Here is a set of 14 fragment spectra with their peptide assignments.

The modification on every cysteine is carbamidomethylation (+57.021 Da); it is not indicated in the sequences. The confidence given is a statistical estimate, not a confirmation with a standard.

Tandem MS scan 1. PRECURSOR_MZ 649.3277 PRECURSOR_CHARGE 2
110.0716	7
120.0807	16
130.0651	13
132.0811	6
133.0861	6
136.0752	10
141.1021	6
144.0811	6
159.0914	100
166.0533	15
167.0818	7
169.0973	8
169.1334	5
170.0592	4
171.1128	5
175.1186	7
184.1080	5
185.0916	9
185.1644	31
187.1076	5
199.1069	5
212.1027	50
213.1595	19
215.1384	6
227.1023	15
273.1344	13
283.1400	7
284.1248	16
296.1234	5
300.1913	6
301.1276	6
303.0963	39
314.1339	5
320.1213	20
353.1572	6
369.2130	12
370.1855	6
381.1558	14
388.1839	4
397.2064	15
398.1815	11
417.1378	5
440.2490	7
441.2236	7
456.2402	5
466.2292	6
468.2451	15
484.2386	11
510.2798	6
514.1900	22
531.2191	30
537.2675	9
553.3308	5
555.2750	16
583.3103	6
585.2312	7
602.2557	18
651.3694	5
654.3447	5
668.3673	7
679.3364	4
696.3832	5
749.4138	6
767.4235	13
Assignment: LVSPEGLAPNWD
Conf.: confident, 99%
Modified residues: none | Share of listed intensity explained: 47% | Observed mass: 1296.641 Da | Stretches of unproven order: L1-V2, P4-G6, P9-N10, W11-D12
Ion assignments: 320.12 y(2); 531.22 y(4); 602.26 y(5); 213.16 b(2); 300.19 b(3); 583.31 b(6); 696.38 b(7); 767.42 b(8); 417.14 y(3)-NH3; 514.19 y(4)-NH3; 585.23 y(5)-NH3; 749.41 b(8)-H2O; 185.16 a(2); 283.14 internal-APN; 284.12 internal-PEG; 296.12 internal-SPE-H2O; 314.13 internal-SPE; 397.21 internal-PEGL; 398.18 internal-PNW; 468.25 internal-PEGLA; 159.09 immonium W

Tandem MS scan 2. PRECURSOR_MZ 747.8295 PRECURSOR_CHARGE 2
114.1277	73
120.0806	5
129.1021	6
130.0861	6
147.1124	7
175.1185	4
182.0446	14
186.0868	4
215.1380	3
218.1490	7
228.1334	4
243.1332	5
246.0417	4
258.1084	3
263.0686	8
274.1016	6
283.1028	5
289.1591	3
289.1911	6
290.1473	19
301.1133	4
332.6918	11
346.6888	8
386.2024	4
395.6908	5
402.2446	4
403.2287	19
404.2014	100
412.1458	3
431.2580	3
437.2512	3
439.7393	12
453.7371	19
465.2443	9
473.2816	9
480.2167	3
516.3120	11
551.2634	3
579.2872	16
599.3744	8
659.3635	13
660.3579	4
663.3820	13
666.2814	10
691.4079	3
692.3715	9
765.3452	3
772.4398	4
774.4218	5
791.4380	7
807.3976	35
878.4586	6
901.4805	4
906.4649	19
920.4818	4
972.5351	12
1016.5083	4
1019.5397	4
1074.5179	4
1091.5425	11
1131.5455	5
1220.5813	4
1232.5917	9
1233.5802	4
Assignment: DM(ox)TDDEIWALNR
Conf.: probable, 90%
Modified residues: oxidation on M2 | Share of listed intensity explained: 10% | Observed mass: 1493.644 Da | Stretches of unproven order: D1-M2
Ion assignments: 175.12 y(1); 289.16 y(2); 402.24 y(3); 473.28 y(4); 659.36 y(5); 772.44 y(6); 901.48 y(7); 1016.51 y(8); 1131.55 y(9); 1232.59 y(10); 263.07 b(2)

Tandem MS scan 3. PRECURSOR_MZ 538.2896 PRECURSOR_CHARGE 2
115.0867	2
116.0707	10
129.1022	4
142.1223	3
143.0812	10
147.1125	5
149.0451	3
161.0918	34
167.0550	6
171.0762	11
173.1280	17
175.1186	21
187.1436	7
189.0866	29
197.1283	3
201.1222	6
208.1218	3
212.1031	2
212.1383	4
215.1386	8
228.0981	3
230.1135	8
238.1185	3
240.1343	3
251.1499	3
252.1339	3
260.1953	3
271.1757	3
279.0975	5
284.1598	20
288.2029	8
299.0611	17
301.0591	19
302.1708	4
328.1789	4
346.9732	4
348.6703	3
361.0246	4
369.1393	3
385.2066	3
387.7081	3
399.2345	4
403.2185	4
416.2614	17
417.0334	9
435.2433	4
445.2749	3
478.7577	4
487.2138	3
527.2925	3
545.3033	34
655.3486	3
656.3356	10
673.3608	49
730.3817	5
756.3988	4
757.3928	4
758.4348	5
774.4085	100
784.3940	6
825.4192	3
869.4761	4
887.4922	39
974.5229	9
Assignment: TSLTQEQLR
Conf.: confident, 99%
Modified residues: none | Share of listed intensity explained: 76% | Observed mass: 1074.565 Da | Stretches of unproven order: none
Ion assignments: 175.12 y(1); 288.20 y(2); 416.26 y(3); 545.30 y(4); 673.36 y(5); 774.41 y(6); 387.71 y(6)++; 887.49 y(7); 974.52 y(8); 189.09 b(2); 302.17 b(3); 403.22 b(4); 271.18 y(2)-NH3; 399.23 y(3)-NH3; 527.29 y(4)-H2O; 655.35 y(5)-H2O; 656.34 y(5)-NH3; 328.18 y(5)-H2O++; 756.40 y(6)-H2O; 869.48 y(7)-H2O; 435.24 y(7)-H2O++; 478.76 y(8)-H2O++; 171.08 b(2)-H2O; 284.16 b(3)-H2O; 385.21 b(4)-H2O; 161.09 a(2); 173.13 internal-SL-CO; 187.14 internal-LT-CO; 197.13 internal-LT-H2O; 201.12 internal-SL; 212.10 internal-TQ-H2O; 215.14 internal-LT; 230.11 internal-TQ; 487.21 internal-TQEQ

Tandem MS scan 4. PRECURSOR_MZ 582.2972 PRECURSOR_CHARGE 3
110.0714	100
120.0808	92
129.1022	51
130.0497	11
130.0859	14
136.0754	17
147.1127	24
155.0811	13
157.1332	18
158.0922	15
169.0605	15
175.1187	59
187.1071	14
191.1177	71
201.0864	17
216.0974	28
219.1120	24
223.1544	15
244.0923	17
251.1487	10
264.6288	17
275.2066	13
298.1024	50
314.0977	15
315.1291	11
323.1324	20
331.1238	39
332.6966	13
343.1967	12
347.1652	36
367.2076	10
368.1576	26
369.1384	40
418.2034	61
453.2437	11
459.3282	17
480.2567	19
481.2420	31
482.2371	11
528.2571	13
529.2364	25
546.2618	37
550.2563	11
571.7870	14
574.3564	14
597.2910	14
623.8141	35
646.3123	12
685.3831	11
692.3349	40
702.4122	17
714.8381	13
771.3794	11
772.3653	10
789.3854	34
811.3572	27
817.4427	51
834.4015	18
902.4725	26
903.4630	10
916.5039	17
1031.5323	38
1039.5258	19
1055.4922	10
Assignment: QGEAISQDVDQDALKK
Conf.: confident, 99%
Modified residues: none | Share of listed intensity explained: 36% | Observed mass: 1743.870 Da | Stretches of unproven order: Q1-E3, A4-I5, S6-Q7, A13-L14
Ion assignments: 147.11 y(1); 275.21 y(2); 459.33 y(4); 574.36 y(5); 702.41 y(6); 817.44 y(7); 916.50 y(8); 1031.53 y(9); 623.81 y(11)++; 315.13 b(3); 129.10 y(1)-H2O; 130.09 y(1)-NH3; 685.38 y(6)-NH3; 343.20 y(6)-NH3++; 571.79 y(10)-NH3++; 169.06 b(2)-NH3; 298.10 b(3)-NH3; 368.16 b(4)-H2O; 369.14 b(4)-NH3; 481.24 b(5)-H2O; 811.36 b(8)-H2O; 158.09 a(2); 331.12 internal-SQD

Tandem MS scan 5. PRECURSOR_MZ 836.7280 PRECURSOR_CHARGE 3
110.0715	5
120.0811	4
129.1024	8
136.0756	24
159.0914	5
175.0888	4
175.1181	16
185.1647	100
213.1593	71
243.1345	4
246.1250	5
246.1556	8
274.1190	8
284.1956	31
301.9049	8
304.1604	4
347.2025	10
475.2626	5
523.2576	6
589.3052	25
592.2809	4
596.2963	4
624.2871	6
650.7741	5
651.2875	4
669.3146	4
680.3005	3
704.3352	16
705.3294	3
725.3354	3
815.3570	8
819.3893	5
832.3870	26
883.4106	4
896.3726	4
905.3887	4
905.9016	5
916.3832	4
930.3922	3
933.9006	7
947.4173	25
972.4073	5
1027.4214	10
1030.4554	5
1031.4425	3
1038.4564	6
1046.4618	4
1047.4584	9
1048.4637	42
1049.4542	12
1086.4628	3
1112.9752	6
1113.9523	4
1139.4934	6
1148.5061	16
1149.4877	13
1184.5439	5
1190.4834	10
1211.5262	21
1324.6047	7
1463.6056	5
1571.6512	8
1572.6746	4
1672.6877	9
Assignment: LVAMGGIGHTSCLYTDQDNQTAR
Conf.: confident, 99%
Modified residues: only the fixed ones | Share of listed intensity explained: 75% | Observed mass: 2507.162 Da | Stretches of unproven order: L1-V2, G5-I7, H9-T10, S11-C12
Ion assignments: 175.12 y(1); 246.16 y(2); 347.20 y(3); 475.26 y(4); 589.31 y(5); 704.34 y(6); 832.39 y(7); 947.42 y(8); 1048.46 y(9); 1211.53 y(10); 1324.60 y(11); 1571.65 y(13); 905.39 y(15)++; 933.90 y(16)++; 1047.46 y(19)++; 1112.98 y(20)++; 1148.51 y(21)++; 213.16 b(2); 284.20 b(3); 1184.54 b(12); 815.36 y(7)-NH3; 930.39 y(8)-NH3; 1030.46 y(9)-H2O; 1031.44 y(9)-NH3; 896.37 y(15)-H2O++; 1038.46 y(19)-H2O++; 1139.49 y(21)-H2O++; 185.16 a(2); 246.13 internal-CL-CO; 274.12 internal-CL; 110.07 immonium H; 136.08 immonium Y

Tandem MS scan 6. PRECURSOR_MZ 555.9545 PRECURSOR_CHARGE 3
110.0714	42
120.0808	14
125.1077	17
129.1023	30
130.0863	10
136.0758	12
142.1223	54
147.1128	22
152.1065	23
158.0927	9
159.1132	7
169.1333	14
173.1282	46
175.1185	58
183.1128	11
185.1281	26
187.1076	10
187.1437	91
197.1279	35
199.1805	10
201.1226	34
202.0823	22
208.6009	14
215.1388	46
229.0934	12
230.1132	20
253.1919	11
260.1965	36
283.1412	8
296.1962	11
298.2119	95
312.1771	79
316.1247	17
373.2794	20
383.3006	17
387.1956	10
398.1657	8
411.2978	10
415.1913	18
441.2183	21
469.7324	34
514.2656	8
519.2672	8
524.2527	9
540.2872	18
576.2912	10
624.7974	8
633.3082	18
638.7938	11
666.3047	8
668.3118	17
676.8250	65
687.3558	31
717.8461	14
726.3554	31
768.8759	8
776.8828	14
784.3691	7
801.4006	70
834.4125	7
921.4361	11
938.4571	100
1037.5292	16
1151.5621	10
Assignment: LTVSNNVHNFVEHR
Conf.: confident, 99%
Modified residues: none | Share of listed intensity explained: 67% | Observed mass: 1664.842 Da | Stretches of unproven order: none
Ion assignments: 175.12 y(1); 312.18 y(2); 441.22 y(3); 540.29 y(4); 687.36 y(5); 801.40 y(6); 938.46 y(7); 469.73 y(7)++; 1037.53 y(8); 519.27 y(8)++; 1151.56 y(9); 576.29 y(9)++; 633.31 y(10)++; 676.83 y(11)++; 726.36 y(12)++; 776.88 y(13)++; 215.14 b(2); 158.09 y(1)-NH3; 784.37 y(6)-NH3; 921.44 y(7)-NH3; 624.80 y(10)-NH3++; 668.31 y(11)-NH3++; 717.85 y(12)-NH3++; 197.13 b(2)-H2O; 296.20 b(3)-H2O; 187.14 a(2); 159.11 internal-VS-CO; 173.13 internal-TV-CO; 183.11 internal-TV-H2O; 187.11 internal-VS; 201.12 internal-TV; 202.08 internal-SN; 229.09 internal-NN; 316.12 internal-SNN; 415.19 internal-VSNN; 110.07 immonium H; 120.08 immonium F

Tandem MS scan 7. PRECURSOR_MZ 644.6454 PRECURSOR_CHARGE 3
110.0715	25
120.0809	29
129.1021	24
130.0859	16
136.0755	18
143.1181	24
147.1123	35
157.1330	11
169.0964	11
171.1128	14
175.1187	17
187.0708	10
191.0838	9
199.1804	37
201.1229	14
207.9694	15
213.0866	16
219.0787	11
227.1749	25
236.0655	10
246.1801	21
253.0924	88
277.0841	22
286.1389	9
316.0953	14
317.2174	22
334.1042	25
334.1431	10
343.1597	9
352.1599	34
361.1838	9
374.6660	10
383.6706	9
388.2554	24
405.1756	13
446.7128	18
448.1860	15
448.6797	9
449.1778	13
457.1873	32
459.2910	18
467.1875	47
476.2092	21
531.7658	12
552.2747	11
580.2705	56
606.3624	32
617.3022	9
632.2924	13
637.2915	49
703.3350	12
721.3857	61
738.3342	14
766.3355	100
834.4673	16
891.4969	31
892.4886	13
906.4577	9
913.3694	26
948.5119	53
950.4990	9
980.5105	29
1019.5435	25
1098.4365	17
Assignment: DHVDLGEM(ox)AGGLDFAAAVK
Conf.: confident, 99%
Modified residues: oxidation on M8 | Share of listed intensity explained: 76% | Observed mass: 1930.914 Da | Stretches of unproven order: D1-H2
Ion assignments: 147.11 y(1); 246.18 y(2); 317.22 y(3); 388.26 y(4); 459.29 y(5); 606.36 y(6); 721.39 y(7); 834.47 y(8); 891.50 y(9); 948.51 y(10); 1019.54 y(11); 253.09 b(2); 352.16 b(3); 467.19 b(4); 580.27 b(5); 637.29 b(6); 766.34 b(7); 383.67 b(7)++; 913.37 b(8); 457.19 b(8)++; 129.10 y(1)-H2O; 130.09 y(1)-NH3; 449.18 b(4)-H2O; 374.67 b(7)-H2O++; 448.19 b(8)-H2O++; 552.27 a(5); 738.33 a(7); 143.12 internal-LG-CO; 171.11 internal-LG; 187.07 internal-GE; 191.08 internal-M(ox)A-CO; 219.08 internal-M(ox)A; 277.08 internal-EM(ox); 286.14 internal-DLG; 316.10 internal-GEM(ox)-H2O; 334.10 internal-GEM(ox); 343.16 internal-GGLD; 361.18 internal-FAAA; 405.18 internal-DFAA; 110.07 immonium H; 120.08 immonium F

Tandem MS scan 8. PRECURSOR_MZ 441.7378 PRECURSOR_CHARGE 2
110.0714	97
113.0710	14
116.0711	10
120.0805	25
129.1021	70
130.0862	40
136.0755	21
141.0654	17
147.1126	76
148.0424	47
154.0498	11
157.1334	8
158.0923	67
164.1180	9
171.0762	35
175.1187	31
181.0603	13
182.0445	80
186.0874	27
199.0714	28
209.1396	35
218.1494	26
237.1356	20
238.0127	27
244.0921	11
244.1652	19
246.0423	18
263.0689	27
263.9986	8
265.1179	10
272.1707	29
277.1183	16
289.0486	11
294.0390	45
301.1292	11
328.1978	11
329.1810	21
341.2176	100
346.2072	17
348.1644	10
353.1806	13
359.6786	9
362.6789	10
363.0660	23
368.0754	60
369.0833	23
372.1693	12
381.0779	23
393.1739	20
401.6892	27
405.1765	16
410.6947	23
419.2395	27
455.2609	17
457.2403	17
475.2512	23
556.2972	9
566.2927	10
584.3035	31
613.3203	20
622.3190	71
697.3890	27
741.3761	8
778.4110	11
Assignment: NAIENPPK
Conf.: confident, 99%
Modified residues: none | Share of listed intensity explained: 28% | Observed mass: 881.461 Da | Stretches of unproven order: N1-A2
Ion assignments: 147.11 y(1); 244.17 y(2); 341.22 y(3); 455.26 y(4); 584.30 y(5); 697.39 y(6); 186.09 b(2); 129.10 y(1)-H2O; 130.09 y(1)-NH3; 566.29 y(5)-H2O; 158.09 a(2)

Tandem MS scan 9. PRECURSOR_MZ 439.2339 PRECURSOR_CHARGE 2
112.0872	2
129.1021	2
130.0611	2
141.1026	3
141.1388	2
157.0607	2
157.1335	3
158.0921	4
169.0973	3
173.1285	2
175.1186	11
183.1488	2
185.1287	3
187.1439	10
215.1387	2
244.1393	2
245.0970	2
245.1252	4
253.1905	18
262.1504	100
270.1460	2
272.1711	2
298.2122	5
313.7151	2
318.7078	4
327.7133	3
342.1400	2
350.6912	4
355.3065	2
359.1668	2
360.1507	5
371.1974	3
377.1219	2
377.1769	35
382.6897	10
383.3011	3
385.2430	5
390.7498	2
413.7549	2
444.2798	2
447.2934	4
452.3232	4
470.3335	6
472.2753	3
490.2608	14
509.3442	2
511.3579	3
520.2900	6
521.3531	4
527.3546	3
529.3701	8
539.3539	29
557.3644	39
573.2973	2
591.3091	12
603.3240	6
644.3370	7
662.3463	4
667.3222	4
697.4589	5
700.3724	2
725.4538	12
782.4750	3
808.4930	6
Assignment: LPM(ox)TFPR
Conf.: probable, 90%
Modified residues: oxidation on M3 | Share of listed intensity explained: 11% | Observed mass: 876.453 Da | Stretches of unproven order: T4-F5
Ion assignments: 175.12 y(1); 272.17 y(2); 520.29 y(4); 667.32 y(5); 382.69 y(6)++; 158.09 y(1)-NH3; 603.32 y(5)-CH4SO; 700.37 y(6)-CH4SO; 350.69 y(6)-CH4SO++; 183.15 a(2); 112.09 immonium R-NH3

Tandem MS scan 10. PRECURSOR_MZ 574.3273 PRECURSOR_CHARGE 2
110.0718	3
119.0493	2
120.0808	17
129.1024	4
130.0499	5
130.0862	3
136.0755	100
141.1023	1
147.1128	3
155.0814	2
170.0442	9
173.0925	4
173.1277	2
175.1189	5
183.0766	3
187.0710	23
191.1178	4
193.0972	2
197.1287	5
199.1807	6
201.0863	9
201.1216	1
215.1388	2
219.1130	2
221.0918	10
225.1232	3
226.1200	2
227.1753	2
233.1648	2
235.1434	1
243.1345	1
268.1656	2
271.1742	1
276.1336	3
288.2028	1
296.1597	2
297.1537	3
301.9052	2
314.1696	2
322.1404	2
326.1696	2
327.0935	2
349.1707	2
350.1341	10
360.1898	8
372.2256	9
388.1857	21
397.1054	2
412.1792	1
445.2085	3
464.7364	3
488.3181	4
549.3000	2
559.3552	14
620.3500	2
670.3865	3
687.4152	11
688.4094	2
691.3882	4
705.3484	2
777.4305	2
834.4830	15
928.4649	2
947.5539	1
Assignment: EAIFQASLLR
Conf.: confident, 99%
Modified residues: none | Share of listed intensity explained: 24% | Observed mass: 1146.640 Da | Stretches of unproven order: E1-A2, S7-L8
Ion assignments: 175.12 y(1); 288.20 y(2); 488.32 y(4); 559.36 y(5); 687.42 y(6); 834.48 y(7); 201.09 b(2); 314.17 b(3); 271.17 y(2)-NH3; 670.39 y(6)-NH3; 183.08 b(2)-H2O; 296.16 b(3)-H2O; 173.09 a(2); 120.08 immonium F

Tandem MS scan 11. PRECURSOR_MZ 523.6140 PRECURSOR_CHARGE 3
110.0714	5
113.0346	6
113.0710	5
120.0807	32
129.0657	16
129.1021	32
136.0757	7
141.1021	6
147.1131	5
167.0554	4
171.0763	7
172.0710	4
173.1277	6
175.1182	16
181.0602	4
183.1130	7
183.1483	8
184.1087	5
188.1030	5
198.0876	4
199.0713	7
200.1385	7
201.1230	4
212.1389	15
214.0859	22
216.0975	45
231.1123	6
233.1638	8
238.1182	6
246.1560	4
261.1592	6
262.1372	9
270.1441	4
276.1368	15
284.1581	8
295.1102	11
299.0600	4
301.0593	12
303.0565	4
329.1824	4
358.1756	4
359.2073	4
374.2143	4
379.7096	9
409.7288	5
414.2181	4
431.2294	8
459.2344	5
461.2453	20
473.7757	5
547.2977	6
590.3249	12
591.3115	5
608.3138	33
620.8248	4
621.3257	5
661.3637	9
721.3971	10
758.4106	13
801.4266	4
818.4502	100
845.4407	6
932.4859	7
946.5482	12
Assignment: TNLFM(ox)KPIFSQAR
Conf.: confident, 99%
Modified residues: oxidation on M5 | Share of listed intensity explained: 54% | Observed mass: 1567.820 Da | Stretches of unproven order: T1-N2
Ion assignments: 175.12 y(1); 246.16 y(2); 374.21 y(3); 461.25 y(4); 608.31 y(5); 721.40 y(6); 818.45 y(7); 409.73 y(7)++; 946.55 y(8); 473.78 y(8)++; 547.30 y(9)++; 620.82 y(10)++; 414.22 y(10)+++; 216.10 b(2); 329.18 b(3); 801.43 y(7)-NH3; 198.09 b(2)-H2O; 199.07 b(2)-NH3; 188.10 a(2); 233.16 internal-LF-CO; 261.16 internal-LF; 276.14 internal-M(ox)K; 295.11 internal-FM(ox); 120.08 immonium F; 621.33 y(10)++ M+1

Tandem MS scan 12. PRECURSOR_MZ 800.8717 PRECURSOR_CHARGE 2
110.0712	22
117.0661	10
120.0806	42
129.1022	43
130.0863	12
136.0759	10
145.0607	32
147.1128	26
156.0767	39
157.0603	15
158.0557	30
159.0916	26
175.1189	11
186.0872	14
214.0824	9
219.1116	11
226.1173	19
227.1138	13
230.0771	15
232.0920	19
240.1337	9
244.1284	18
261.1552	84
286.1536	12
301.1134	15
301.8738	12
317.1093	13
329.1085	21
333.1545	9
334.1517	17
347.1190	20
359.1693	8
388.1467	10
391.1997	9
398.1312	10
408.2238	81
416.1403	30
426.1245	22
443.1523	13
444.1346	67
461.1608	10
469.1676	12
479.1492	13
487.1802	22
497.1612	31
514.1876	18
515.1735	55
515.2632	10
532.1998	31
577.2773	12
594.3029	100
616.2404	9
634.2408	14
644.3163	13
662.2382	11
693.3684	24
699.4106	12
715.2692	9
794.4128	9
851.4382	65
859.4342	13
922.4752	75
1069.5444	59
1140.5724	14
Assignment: SGSDNAFAGTVWFNK
Conf.: confident, 99%
Modified residues: none | Share of listed intensity explained: 74% | Observed mass: 1599.729 Da | Stretches of unproven order: S1-G2
Ion assignments: 147.11 y(1); 261.16 y(2); 408.22 y(3); 594.30 y(4); 693.37 y(5); 794.41 y(6); 851.44 y(7); 922.48 y(8); 1069.54 y(9); 1140.57 y(10); 145.06 b(2); 232.09 b(3); 347.12 b(4); 461.16 b(5); 532.20 b(6); 129.10 y(1)-H2O; 130.09 y(1)-NH3; 244.13 y(2)-NH3; 391.20 y(3)-NH3; 577.28 y(4)-NH3; 214.08 b(3)-H2O; 329.11 b(4)-H2O; 443.15 b(5)-H2O; 444.13 b(5)-NH3; 514.19 b(6)-H2O; 515.17 b(6)-NH3; 662.24 b(7)-NH3; 117.07 a(2); 186.09 internal-NA; 219.11 internal-AF; 230.08 internal-DN; 286.15 internal-VW; 301.11 internal-DNA; 317.11 internal-SDN; 333.15 internal-NAF; 334.15 internal-WF; 388.15 internal-SDNA; 120.08 immonium F; 159.09 immonium W

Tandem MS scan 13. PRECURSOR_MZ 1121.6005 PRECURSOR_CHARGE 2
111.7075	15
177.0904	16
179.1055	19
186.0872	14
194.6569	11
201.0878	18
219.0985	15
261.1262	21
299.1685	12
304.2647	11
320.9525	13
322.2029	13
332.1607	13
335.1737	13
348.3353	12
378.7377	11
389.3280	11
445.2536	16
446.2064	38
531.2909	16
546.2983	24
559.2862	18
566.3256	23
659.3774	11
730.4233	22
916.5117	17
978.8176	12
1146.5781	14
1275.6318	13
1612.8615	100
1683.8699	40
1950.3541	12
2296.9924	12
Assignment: M(ox)LGQIAPLQQTESVALTAAAGR
Conf.: probable, 90%
Modified residues: oxidation on M1 | Share of listed intensity explained: 59% | Observed mass: 2241.186 Da | Stretches of unproven order: M1-L2, G3-Q4, P7-E12, S13-V14, A18-R22
Ion assignments: 445.25 y(5); 546.30 y(6); 659.38 y(7); 730.42 y(8); 916.51 y(10); 1612.86 y(16); 1683.87 y(17); 261.13 b(2); 446.21 b(4); 559.29 b(5); 566.33 b(6)-CH4SO; 531.29 a(5); 186.09 internal-GQ; 299.17 internal-LGQ

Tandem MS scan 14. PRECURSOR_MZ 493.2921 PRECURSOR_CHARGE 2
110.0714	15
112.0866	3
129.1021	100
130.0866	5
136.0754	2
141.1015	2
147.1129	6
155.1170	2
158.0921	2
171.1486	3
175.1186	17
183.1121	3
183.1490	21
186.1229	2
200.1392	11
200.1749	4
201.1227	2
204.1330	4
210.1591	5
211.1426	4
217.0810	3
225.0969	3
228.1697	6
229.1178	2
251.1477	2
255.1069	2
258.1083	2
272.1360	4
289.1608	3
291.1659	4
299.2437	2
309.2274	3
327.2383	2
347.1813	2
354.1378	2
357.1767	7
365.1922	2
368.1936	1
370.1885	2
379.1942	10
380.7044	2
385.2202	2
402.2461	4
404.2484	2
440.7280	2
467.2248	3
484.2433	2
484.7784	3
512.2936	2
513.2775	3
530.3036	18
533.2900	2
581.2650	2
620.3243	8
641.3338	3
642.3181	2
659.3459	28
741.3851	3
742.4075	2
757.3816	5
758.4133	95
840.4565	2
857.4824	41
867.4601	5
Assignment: KVVEQINR
Conf.: confident, 99%
Modified residues: none | Share of listed intensity explained: 53% | Observed mass: 984.570 Da | Stretches of unproven order: none
Ion assignments: 175.12 y(1); 289.16 y(2); 402.25 y(3); 530.30 y(4); 659.35 y(5); 758.41 y(6); 857.48 y(7); 228.17 b(2); 327.24 b(3); 158.09 y(1)-NH3; 272.14 y(2)-NH3; 385.22 y(3)-NH3; 512.29 y(4)-H2O; 513.28 y(4)-NH3; 641.33 y(5)-H2O; 642.32 y(5)-NH3; 741.39 y(6)-NH3; 840.46 y(7)-NH3; 210.16 b(2)-H2O; 211.14 b(2)-NH3; 309.23 b(3)-H2O; 200.17 a(2); 299.24 a(3); 484.78 parent-NH3++; 201.12 internal-VE-CO; 229.12 internal-VE; 258.11 internal-EQ; 357.18 internal-VEQ; 112.09 immonium R-NH3

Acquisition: The sample was digested using trypsin. Mass spectrometer Q Exactive, fragmentation HCD.